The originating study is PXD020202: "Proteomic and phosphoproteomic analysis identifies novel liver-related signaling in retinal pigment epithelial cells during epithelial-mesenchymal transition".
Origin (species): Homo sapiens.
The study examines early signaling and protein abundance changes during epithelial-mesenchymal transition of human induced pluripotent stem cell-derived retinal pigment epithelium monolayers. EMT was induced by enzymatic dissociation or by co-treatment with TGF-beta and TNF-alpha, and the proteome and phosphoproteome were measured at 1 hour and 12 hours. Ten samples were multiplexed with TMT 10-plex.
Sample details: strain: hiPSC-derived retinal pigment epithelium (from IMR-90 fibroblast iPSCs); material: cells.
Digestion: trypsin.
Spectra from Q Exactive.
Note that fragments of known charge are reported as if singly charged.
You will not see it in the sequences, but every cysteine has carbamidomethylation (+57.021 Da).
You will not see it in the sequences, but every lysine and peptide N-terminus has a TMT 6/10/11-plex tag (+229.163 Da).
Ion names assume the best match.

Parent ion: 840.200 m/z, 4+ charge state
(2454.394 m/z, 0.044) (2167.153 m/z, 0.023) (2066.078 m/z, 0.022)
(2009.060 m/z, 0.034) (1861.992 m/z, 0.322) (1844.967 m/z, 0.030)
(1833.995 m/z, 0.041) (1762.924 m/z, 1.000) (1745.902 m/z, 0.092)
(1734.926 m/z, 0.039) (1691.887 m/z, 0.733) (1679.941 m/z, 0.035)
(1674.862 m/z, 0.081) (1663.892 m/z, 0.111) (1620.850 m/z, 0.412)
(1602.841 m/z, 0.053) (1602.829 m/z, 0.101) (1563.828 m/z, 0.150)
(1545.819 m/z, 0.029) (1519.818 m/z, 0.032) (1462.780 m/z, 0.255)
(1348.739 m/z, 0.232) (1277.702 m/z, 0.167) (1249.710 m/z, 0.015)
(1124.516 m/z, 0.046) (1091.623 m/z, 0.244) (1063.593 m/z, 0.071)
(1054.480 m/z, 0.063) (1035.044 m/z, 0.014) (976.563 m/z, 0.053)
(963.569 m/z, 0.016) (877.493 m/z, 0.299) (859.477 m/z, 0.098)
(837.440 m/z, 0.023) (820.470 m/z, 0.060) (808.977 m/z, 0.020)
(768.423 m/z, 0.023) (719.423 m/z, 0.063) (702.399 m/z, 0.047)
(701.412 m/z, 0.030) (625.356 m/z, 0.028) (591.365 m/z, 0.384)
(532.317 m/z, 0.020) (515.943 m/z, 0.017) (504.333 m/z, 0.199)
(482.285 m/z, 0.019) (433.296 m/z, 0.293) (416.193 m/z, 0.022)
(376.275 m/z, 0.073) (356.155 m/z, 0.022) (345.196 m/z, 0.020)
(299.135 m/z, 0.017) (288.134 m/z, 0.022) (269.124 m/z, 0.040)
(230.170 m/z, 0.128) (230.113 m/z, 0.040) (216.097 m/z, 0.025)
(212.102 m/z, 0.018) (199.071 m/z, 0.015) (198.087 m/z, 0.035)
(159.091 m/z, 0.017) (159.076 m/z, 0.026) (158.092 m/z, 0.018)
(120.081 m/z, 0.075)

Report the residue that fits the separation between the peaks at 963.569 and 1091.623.
The gap comes to 128.054. The residue that fits is glutamine (Q), residue mass 128.059.

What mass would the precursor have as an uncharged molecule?
From (m/z − 1.00728) × 4 we get 3356.771 Da.

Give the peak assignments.
376.28 [y1 +K] | 433.30 [y2 +G] | 504.33 [y3 +A] | 591.37 [y4 +S] | 719.42 [y5 +Q] | 820.47 [y6 +T] | 877.49 [y7 +G] | 976.56 [y8 +V] | 1063.59 [y9 +S] | 345.20 [b1 +D] | 963.57 [b4 +KNF] | 482.29 [b4++] | 1091.62 [b5 +Q] | 1277.70 [b6 +W] | 1348.74 [b7 +A] | 1462.78 [b8 +N] | 1563.83 [b9 +T] | 1620.85 [b10 +G] | 1691.89 [b11 +A] | 1762.92 [b12 +A] | 1861.99 [b13 +V] | 2009.06 [b14 +F] | 2066.08 [b15 +G] | 701.41 [y5-H2O] | 702.40 [y5-NH3] | 859.48 [y7-H2O] | 1545.82 [b9-H2O] | 1602.84 [b10-H2O] | 1674.86 [b11-NH3] | 837.44 [b11-H2O++] | 1745.90 [b12-NH3] | 1844.97 [b13-NH3] | 1249.71 [a6] | 1663.89 [a11] | 1734.93 [a12] | 1834.00 [a13] | 159.08 [internal TG] | 198.09 [internal NT-H2O] | 212.10 [internal TQ-H2O] | 216.10 [internal NT] | 230.11 [internal TQ] | 120.08 [immonium F] | 159.09 [immonium W] | 230.17 [intact tag]

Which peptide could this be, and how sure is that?
* DKNFQWANTGAAVFGTQSVGTQSAGK (confidence 0.99)

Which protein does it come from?
E3 SUMO-protein ligase RanBP2 (RANBP2, P49792), residues 2867 to 2892.

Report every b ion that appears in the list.
b1, b4, b5, b6, b7, b8, b9, b10, b11, b12, b13, b14 and b15.

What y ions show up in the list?
y1, y2, y3, y4, y5, y6, y7, y8 and y9.